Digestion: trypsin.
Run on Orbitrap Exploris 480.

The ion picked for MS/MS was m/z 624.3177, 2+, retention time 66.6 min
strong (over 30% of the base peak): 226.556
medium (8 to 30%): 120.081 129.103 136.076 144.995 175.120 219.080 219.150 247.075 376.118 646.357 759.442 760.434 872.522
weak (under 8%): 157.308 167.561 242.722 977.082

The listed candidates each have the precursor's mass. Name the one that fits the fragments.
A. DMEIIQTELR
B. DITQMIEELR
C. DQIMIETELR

Answer: A
Matched b and y ions: 6 for A, 1 for B and 2 for C.

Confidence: near certain, 99%
Assigned peaks: b3 = 376.118, a2 = 219.080, y6 = 759.442, y1 = 175.120, y7 = 872.522, b2 = 247.075, y5 = 646.357